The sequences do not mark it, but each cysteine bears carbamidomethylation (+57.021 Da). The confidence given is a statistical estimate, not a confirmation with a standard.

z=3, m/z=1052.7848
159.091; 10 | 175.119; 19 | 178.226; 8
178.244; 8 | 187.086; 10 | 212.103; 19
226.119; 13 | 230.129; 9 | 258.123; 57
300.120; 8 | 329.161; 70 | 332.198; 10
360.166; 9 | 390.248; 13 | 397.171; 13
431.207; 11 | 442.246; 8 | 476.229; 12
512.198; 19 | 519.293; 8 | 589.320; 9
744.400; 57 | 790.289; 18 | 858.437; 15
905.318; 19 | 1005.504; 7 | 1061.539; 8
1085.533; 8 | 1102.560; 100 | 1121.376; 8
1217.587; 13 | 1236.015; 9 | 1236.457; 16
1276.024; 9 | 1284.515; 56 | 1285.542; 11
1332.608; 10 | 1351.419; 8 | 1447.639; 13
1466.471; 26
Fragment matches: y1 +R = 175.12, y3 +SK = 390.25, y4 +E = 519.29, y6 +PQ = 744.40, y7 +N = 858.44, y8 +F = 1005.50, y9 +P = 1102.56, y10 +D = 1217.59, y11 +D = 1332.61, y12 +D = 1447.64, y22^2 = 1284.52, b2 +AW = 258.12, b3 +A = 329.16, b4 +L = 442.25, b5 +F = 589.32, y9-17 = 1085.53, y22-17^2 = 1276.02, a2 = 230.13, internal-NP = 212.10, internal-PQ = 226.12, internal-PSD = 300.12, internal-ALF = 332.20, internal-PPSD = 397.17, internal-PPSDD = 512.20, immonium W = 159.09
What it could be:
1. AWALFPPSDDYDDTDDDDPFNPQESKR [99%]
Modifications: none
Formula: C138H190N34O52
Explained intensity: 76%
Backbone bonds with an ion: 14 of 26
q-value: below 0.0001
Taxon: Mus musculus
Precursor neutral mass: 3155.333 Da

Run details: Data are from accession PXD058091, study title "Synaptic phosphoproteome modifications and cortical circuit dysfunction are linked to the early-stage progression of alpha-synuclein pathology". The sample analysed here came from Mus musculus. Sample conditions: strain: C57; material: sensorimotor cortex homogenate; treatment: alpha-synuclein preformed fibrils; time: 3 months post-injection; extract: phosphopeptide enrichment (PolyMAC). Digestion was done with trypsin. Which instrument and fragmentation? Orbitrap Fusion Lumos and HCD.